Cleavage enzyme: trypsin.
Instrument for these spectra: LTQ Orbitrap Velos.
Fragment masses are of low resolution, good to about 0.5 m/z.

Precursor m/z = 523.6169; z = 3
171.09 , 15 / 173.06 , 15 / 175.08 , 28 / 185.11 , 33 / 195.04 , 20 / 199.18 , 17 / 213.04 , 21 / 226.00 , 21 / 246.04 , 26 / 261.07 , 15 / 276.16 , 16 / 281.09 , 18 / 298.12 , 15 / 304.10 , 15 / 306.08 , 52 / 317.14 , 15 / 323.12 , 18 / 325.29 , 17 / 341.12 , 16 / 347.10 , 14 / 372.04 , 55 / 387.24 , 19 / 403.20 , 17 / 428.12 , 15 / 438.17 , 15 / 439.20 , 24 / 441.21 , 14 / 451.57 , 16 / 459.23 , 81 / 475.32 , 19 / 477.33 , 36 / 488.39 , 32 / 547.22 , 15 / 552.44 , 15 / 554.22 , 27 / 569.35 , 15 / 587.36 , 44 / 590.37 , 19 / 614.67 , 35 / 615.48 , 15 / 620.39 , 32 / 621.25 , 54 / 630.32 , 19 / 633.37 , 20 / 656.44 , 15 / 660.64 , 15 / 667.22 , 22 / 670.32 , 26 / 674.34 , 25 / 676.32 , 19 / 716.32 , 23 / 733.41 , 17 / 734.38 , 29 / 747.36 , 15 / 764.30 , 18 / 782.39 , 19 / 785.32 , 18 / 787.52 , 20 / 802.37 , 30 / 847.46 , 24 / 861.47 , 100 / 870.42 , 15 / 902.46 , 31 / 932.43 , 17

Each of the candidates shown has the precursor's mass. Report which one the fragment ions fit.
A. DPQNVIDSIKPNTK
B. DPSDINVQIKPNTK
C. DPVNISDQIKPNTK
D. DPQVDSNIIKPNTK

DPQNVIDSIKPNTK, labeled A.

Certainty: 0.99
Labelled peaks: a2 at 185.11; b2-H2O at 195.04; b2 at 213.04; b3-H2O at 323.12; b3 at 341.12; b4-NH3 at 438.17; y4-H2O at 441.21; y4 at 459.23; b5 at 554.22; y5-H2O at 569.35; y5 at 587.36; y11^2+ at 614.67; b6 at 667.22; b7-H2O at 764.30; b7 at 782.39; y7 at 787.52; y8 at 902.46